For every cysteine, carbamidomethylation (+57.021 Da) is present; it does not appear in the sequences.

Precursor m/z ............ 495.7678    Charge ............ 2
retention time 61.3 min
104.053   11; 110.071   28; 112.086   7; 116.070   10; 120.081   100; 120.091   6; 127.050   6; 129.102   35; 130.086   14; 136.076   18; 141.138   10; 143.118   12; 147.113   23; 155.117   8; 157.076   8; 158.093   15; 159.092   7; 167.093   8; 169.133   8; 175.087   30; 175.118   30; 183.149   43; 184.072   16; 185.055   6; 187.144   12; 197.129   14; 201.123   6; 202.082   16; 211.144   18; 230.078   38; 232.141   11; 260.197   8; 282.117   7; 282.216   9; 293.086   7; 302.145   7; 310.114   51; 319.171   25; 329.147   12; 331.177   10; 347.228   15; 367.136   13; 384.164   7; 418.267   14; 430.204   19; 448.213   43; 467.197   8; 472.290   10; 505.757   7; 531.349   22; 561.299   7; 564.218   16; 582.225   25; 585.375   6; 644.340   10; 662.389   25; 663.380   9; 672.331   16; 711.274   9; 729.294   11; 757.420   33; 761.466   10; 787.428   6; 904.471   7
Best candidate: NDVMLASLK (99%)
Formula: C42H75N11O14S
Monoisotopic mass: 989.5216 Da
Matched intensity: 23%
Cleavages seen: 7 of 8
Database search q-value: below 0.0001
Order not fixed by the main ion series: N1-D2
Interpreted peaks:
104.053 → imm. M
129.102 → y1-H2O
130.086 → y1-NH3
147.113 → y1
201.123 → y4-NH3²⁺
202.082 → a2
230.078 → b2
260.197 → y2
329.147 → b3
347.228 → y3
418.267 → y4
531.349 → y5
662.389 → y6
761.466 → y7

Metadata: The sample material stems from Cupriavidus metallidurans CH34. The sample: medium: Tris-buffered mineral salt medium with sodium gluconate. The peptides result from digestion with trypsin. Fragmentation by HCD; spectra measured on Orbitrap Exploris 480.